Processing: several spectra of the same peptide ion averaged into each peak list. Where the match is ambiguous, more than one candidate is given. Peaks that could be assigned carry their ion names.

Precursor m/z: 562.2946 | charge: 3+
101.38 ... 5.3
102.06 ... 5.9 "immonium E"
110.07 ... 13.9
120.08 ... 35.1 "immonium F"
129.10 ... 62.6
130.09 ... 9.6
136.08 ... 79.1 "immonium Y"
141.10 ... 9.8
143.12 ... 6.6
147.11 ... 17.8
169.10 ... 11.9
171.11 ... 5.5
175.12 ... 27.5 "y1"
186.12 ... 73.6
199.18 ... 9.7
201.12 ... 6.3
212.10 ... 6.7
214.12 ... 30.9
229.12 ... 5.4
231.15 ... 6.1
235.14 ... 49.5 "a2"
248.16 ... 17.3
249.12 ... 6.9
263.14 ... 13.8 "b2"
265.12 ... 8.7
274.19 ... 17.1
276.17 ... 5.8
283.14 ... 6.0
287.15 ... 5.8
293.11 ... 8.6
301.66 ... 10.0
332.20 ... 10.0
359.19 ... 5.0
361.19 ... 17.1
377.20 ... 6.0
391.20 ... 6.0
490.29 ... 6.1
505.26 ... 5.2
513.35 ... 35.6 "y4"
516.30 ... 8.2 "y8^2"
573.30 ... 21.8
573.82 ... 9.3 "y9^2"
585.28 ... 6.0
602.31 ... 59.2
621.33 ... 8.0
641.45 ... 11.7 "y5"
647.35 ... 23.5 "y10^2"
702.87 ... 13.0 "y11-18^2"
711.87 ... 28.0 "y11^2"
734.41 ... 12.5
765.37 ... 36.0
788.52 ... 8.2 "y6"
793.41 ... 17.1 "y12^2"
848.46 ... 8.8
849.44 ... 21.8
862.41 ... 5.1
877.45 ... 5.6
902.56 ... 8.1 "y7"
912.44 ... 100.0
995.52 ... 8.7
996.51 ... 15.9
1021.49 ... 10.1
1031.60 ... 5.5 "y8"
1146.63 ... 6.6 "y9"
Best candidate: VYEFDENFKPLKR
Estimated probability: 99%
Lower-ranked matches: none
Calculated mass: 1683.8621 Da
From protein: 2,3-bisphosphoglycerate-dependent phosphoglycerate mutase (gpmA, P62707)
Position in protein: 215-227
Organism: Escherichia coli
Order taken from the database: P10-K12

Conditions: Organism of origin: Escherichia coli. The fragmentation method was HCD.